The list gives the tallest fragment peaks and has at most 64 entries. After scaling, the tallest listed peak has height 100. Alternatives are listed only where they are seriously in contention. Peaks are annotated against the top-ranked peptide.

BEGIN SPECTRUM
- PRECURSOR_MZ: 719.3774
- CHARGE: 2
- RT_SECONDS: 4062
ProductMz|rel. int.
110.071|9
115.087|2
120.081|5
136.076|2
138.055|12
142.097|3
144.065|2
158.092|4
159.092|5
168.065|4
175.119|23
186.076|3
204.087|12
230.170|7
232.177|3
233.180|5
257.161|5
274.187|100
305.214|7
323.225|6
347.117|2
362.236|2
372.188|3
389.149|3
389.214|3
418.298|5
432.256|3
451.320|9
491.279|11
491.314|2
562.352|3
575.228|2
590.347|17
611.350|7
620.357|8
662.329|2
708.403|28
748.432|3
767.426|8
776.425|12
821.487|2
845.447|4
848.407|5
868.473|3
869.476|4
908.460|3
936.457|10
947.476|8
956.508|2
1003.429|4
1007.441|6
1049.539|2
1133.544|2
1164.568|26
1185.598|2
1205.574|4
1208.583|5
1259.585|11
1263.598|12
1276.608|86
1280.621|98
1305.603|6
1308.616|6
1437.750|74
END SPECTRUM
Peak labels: 175.119 y1+; 274.187 y2+; 389.214 y3+; 662.329 y5+; 848.407 y6+; 947.476 y7+; 362.236 b1+; 491.279 b2+; 590.347 b3+; 776.425 b4+; 936.457 b5+; 1049.539 b6+; 1164.568 b7+; 158.092 y1-NH3+; 257.161 y2-NH3+; 372.188 y3-NH3+; 562.352 a3+; 748.432 a4+; 908.460 a5+; 1437.750 precursor+; 389.149 int. C[+57.0215]ID; 575.228 int. EVWC[+57.0215]; 159.092 imm(W); 305.214 whole tag
Candidate: [+304.2071]-GEVWC[+57.0215]IDVR (very high, 99%)
Theoretical neutral mass: 1436.7407 Da | Mass error: -0.3 ppm | Explained intensity: 45% | Measured neutral mass: 1436.740 Da | Order not shown by the fragments: none

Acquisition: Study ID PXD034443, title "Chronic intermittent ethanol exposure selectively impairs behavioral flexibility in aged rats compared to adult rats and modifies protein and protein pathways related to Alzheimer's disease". The sample is from Rattus norvegicus. The sample: material: hippocampus; time: aged (70 weeks old at start); tmt mix: ethanol gavage and water gavage rats; fraction: 23. Enzyme: trypsin. Spectra were acquired on Q Exactive HF.